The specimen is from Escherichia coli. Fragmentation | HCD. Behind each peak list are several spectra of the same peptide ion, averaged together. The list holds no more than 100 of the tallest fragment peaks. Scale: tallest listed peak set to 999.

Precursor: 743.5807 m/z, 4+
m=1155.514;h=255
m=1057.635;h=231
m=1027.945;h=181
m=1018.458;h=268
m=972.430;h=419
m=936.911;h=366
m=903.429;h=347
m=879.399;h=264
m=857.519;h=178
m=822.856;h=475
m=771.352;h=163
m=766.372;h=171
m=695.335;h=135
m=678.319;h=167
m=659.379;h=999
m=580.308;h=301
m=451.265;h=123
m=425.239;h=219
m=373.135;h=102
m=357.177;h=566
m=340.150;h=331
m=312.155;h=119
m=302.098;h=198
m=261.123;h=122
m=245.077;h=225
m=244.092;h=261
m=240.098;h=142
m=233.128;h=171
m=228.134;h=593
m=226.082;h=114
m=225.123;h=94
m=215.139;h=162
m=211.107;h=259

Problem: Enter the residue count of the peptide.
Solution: 25 amino acid residues.

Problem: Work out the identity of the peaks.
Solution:
451.265: y3 +LYR
580.308: y4 +E
695.335: y5 +D
766.372: y6 +A
903.429: y7 +H
1018.458: y8 +D
1155.514: y9 +H
678.319: y11++ +SL
822.856: y13++ +C[+57.0215]E
879.399: y14++ +I
936.911: y15++ +D
972.430: y16++ +A
228.134: b2 +LN
357.177: b3 +E
771.352: b7
1027.945: y17-NH3++
211.107: b2-NH3
226.082: internal-NE-H2O
244.092: internal-NE
245.077: internal-DE
302.098: internal-DAD
373.135: internal-DEQ

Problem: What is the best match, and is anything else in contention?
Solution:
#1 LNELDADEQADIC[+57.0215]ESLHDHADELYR, probability 99%